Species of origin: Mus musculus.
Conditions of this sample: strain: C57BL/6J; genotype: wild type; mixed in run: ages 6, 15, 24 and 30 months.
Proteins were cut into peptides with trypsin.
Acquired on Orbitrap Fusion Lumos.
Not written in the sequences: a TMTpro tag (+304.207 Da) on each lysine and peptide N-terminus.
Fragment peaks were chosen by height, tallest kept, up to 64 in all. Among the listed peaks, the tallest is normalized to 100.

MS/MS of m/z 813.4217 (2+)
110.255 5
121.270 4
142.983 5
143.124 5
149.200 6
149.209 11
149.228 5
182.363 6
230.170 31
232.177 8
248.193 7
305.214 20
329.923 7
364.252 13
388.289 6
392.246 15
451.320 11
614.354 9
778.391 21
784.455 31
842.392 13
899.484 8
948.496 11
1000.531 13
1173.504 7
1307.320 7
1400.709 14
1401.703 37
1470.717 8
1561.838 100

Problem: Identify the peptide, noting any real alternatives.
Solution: SM(+15.99)STDGLM(+31.99)K
Confidence in the match: fairly confident, 90%

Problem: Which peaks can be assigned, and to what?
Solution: 305.214 (tag ion) | 364.252 (a1) | 392.246 (b1) | 451.320 (y1) | 614.354 (y2) | 778.391 (b5-64) | 784.455 (y4) | 842.392 (b5) | 899.484 (y5) | 948.496 (b7-64) | 1000.531 (y6)